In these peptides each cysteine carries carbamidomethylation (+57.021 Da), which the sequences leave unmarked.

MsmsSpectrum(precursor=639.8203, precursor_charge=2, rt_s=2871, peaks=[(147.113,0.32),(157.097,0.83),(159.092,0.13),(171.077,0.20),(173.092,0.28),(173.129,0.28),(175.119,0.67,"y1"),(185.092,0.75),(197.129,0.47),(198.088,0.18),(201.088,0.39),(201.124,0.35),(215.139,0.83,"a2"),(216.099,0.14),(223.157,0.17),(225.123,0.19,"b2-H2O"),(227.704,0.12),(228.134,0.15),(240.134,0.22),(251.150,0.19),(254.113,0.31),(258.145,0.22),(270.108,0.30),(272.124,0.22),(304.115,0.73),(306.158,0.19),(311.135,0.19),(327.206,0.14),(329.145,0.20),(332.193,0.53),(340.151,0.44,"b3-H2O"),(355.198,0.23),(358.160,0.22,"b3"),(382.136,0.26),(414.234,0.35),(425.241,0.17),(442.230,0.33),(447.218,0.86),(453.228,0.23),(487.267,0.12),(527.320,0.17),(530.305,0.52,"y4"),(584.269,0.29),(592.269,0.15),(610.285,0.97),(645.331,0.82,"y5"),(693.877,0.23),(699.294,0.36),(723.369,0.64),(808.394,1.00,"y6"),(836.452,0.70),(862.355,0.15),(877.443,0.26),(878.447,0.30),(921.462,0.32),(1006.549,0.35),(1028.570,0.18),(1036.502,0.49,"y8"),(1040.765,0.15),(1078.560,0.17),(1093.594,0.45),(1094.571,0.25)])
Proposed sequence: ELDLYDNQIR (very high)
Molecular formula: C55H87N15O20 | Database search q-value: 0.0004 | Protein match: Protein phosphatase 1 regulatory subunit 7 (PPP1R7, Q3T0W4) | Location: 124-133 | Taxon: Bos taurus | Measured neutral mass: 1277.626 Da
Looks chimeric with: QSNSYDMFMR, 2+, precursor 639.77. Ions: 216.099 (b2) | 306.158 (y2) | 453.228 (y3) | 584.269 (y4) | 699.294 (y5) | 862.355 (y6)

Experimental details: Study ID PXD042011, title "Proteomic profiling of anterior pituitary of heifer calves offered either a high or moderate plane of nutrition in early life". In terms of species, the sample is from Bos taurus. Sample conditions: material: anterior pituitary; time: 21 weeks of age. The digestion used trypsin. The spectra come from Q Exactive HF, and fragmentation was by HCD.